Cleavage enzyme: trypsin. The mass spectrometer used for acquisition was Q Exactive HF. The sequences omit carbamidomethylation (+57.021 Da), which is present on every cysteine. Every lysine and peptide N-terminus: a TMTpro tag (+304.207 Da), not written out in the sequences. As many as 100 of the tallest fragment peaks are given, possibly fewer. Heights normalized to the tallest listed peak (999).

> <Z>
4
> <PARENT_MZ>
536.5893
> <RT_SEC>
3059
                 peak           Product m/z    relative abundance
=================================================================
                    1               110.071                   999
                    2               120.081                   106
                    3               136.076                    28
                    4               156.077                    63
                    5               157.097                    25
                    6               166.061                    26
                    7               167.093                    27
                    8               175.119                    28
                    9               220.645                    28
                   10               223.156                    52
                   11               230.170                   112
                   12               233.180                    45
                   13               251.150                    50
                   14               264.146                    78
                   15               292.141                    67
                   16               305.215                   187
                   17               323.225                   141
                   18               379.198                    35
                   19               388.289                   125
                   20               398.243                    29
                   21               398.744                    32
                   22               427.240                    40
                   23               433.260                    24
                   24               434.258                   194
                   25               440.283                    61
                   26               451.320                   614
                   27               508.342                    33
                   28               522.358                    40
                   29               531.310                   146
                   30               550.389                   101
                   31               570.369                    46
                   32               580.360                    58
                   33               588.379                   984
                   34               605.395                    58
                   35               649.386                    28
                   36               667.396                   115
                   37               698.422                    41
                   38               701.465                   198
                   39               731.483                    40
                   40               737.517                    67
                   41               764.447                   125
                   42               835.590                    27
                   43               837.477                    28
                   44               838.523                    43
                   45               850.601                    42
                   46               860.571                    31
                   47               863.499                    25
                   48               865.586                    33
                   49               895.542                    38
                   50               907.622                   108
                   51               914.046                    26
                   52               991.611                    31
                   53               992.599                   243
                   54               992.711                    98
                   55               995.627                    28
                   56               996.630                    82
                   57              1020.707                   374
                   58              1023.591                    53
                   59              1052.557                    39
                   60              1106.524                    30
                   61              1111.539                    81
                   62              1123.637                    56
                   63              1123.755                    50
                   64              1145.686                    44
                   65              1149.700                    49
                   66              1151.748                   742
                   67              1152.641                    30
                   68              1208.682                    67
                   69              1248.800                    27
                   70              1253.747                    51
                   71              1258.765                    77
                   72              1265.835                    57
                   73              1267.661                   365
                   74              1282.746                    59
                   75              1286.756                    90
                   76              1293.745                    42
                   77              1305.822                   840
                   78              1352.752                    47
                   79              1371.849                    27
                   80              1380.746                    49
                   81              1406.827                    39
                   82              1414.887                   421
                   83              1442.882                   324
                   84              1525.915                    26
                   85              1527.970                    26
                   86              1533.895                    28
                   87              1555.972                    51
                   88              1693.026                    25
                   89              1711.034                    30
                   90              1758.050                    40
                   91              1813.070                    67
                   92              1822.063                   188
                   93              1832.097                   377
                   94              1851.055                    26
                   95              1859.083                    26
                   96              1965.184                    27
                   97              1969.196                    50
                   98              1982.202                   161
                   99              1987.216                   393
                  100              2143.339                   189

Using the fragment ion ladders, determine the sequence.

The precursor ion at m/z 536.5893 carries charge 4+, so its neutral mass is 2142.328 Da.

y series, C-terminal residue first, counted from water plus a proton (19.018):
y1 451.320: +432.302 = K(+304.21)
y2 588.379: +137.059 = H
y3 701.465: +113.086 = L/I
y4 838.523: +137.058 = H
y5 895.542: +57.019 = G
y6 992.599: +97.057 = P
y7 1123.637: +131.038 = M
y9 1293.745: +170.108 = a mass that would fit A + V, or G + L/I
y10 1406.827: +113.082 = L/I
From the last y ion to the intact peptide (MH+): 736.51 = K(+304.21) with the terminal +304.21

We read the b series from the N-terminus, starting from a proton (1.007):
b1 737.517: +736.510 = K(+304.21) with the terminal +304.21
b2 850.601: +113.084 = L/I
b3 907.622: +57.021 = G
b4 1020.707: +113.085 = L/I
b5 1151.748: +131.041 = M
b6 1248.800: +97.052 = P
b7 1305.822: +57.022 = G
b8 1442.882: +137.060 = H
b9 1555.972: +113.090 = L/I
b10 1693.026: +137.054 = H
Last b ion to whole peptide (MH+, less water): 432.30 = K(+304.21)

The peptide that matches is KIGIMPGHIHK, with a calculated mass of 2142.328 Da. The steps do not tell L from I, so the letters chosen there are not shown by the ladders.

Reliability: confident, 99%
Assigned peaks: {"imm(H)": 110.071, "internal HI-CO": 223.156, "internal HI": 251.150, "internal PGH": 292.141, "whole tag": 305.215, "y1": 451.320, "y2-H2O": 570.369, "y2": 588.379, "y3": 701.465, "b1": 737.517, "y4": 838.523, "b2": 850.601, "y5": 895.542, "b3": 907.622, "y6": 992.599, "a4": 992.711, "b4": 1020.707, "y7": 1123.637, "a5": 1123.755, "b5": 1151.748, "b6": 1248.800, "y9": 1293.745, "b7": 1305.822, "y10": 1406.827, "a8": 1414.887, "b8": 1442.882, "a9": 1527.970, "b9": 1555.972, "b10": 1693.026, "prec": 2143.339}